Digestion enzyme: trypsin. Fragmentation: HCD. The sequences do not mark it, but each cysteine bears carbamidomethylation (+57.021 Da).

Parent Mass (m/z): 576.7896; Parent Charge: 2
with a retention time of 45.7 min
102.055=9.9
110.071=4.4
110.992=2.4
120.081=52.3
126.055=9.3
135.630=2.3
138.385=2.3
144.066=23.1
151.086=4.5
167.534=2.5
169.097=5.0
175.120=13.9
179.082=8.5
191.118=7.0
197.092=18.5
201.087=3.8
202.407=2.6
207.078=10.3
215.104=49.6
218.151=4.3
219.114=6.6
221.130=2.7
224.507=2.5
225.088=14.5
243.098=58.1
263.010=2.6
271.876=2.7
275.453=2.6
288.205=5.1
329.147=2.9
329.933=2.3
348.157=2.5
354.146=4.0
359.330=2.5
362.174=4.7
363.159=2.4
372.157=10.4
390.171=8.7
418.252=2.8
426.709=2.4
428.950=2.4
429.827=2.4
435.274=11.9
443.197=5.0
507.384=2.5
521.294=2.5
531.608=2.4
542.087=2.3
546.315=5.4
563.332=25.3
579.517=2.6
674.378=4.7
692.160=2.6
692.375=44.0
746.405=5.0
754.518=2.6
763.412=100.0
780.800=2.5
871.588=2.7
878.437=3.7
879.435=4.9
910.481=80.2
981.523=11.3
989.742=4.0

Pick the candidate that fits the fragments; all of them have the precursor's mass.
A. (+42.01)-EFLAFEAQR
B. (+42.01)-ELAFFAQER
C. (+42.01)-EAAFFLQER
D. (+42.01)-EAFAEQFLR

Candidate D.

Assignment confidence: confident, 99%
Identified fragments: 102.055 [Imm-E]; 120.081 [Imm-F]; 144.066 [a1+]; 175.120 [y1+]; 191.118 [int AF-CO]; 201.087 [int AE]; 215.104 [a2+]; 219.114 [int AF]; 225.088 [b2-H2O+]; 243.098 [b2+]; 288.205 [y2+]; 329.147 [int AEQ]; 348.157 [int FAE]; 362.174 [a3+]; 372.157 [b3-H2O+]; 390.171 [b3+]; 435.274 [y3+]; 443.197 [b4-H2O+]; 563.332 [y4+]; 692.375 [y5+]; 763.412 [y6+]; 910.481 [y7+]; 981.523 [y8+]